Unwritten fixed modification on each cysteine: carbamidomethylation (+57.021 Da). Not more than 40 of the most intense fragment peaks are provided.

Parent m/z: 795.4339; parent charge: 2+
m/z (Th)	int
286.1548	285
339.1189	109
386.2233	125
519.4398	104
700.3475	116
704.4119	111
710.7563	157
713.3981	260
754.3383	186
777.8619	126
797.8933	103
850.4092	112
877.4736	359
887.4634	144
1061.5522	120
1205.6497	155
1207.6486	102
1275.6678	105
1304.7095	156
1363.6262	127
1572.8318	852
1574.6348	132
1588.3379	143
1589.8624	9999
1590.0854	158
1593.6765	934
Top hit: WVVNK(+86.04)SSQFLAPK - 0.40
Observed mass: 1588.853 Da
Fragment annotation:
- b2, 286.15
- b5, 713.40
- y8, 877.47
- b7, 887.46
- y10, 1205.65
- b10, 1275.67
- y11, 1304.71
- p, 1589.86

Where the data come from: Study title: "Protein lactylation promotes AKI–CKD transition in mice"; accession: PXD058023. The sample was sourced from Mus musculus. Experimental condition: material: kidney. Digestion of the proteins employed trypsin. Run on timsTOF Pro. Fragment m/z values are singly charged equivalents where a charge could be assigned, and as recorded otherwise.